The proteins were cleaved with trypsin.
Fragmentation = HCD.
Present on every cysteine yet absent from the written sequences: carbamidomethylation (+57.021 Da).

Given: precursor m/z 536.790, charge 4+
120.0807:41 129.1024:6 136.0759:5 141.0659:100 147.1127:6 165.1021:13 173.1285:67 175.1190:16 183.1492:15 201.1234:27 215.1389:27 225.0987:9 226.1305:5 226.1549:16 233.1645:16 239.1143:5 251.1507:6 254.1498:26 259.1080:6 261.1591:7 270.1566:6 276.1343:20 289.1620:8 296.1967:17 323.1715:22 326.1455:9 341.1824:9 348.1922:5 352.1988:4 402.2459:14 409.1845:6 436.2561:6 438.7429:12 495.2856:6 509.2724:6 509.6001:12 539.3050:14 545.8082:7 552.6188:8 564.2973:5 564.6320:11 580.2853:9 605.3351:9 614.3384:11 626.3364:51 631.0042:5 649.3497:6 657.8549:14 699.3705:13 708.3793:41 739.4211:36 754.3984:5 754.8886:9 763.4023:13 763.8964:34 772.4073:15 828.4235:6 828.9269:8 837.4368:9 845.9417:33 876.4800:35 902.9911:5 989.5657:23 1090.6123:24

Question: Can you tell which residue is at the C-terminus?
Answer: That is arginine (R).

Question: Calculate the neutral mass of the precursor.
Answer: First m/z − 1.00728, then × 4: 2143.131 Da.

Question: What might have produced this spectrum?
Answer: [+43.0058]-PLSLFQTSHTLHLSHLNR [99%]

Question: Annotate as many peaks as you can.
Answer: 120.0807 imm F, 141.0659 b1, 173.1285 int LS-CO, 175.1190 y1, 201.1234 int LS, 215.1389 int TL, 225.0987 int SH, 226.1549 a2, 233.1645 int LF-CO, 239.1143 int HT, 251.1507 int LH, 254.1498 b2, 261.1591 int LF, 270.1566 y4^2, 276.1343 int FQ, 289.1620 y2, 323.1715 b3-H2O, 326.1455 int TSH, 341.1824 b3, 348.1922 int SLF, 352.1988 int HTL, 402.2459 y3, 436.2561 b4-H2O, 438.7429 y7^2, 495.2856 y8^2, 539.3050 y4, 545.8082 y9^2, 564.2973 y14^3, 605.3351 y10-H2O^2, 614.3384 y10^2, 626.3364 y5, 631.0042 y16^3, 657.8549 y11^2, 699.3705 y12-H2O^2, 708.3793 y12^2, 739.4211 y6, 763.4023 y13-H2O^2, 763.8964 y13-NH3^2, 772.4073 y13^2, 837.4368 y14-NH3^2, 845.9417 y14^2, 876.4800 y7, 989.5657 y8, 1090.6123 y9

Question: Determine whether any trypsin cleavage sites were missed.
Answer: No, none.